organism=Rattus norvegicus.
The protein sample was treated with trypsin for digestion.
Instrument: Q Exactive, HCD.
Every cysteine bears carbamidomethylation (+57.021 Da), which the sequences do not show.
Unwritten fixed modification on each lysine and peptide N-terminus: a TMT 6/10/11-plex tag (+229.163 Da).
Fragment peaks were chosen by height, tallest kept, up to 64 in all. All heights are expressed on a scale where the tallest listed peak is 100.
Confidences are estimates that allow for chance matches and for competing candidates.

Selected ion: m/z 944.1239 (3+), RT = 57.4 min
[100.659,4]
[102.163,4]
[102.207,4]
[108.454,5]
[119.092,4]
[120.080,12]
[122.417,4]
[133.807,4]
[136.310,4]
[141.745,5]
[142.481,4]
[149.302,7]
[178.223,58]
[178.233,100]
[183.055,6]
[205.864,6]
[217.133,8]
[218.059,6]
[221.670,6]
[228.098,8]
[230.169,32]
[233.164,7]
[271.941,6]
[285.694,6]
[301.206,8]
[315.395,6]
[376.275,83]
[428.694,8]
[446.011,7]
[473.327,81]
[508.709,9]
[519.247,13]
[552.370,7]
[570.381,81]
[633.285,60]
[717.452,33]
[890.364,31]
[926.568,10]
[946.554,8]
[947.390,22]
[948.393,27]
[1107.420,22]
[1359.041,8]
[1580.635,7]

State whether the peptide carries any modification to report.
Negative.

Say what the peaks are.
120.08: imm F, 218.06: int CG, 230.17: cleaved tag, 285.69: y3²⁺, 376.28: y1, 473.33: y2, 519.25: b2, 552.37: y3-H2O, 570.38: y3, 633.29: b3, 717.45: y4, 890.36: b5, 947.39: b6, 1107.42: b7, 1580.64: b12

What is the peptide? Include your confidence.
- ECNPCGCTGSEVSSVFIFPPK (0.99)

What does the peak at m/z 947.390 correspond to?
m/z: 947.390 | Ion: b6 | Description: the first 6 residues (ECNPCG), charge 1+

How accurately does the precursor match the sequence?
-1.5 ppm, based on a calculated m/z of 944.1253.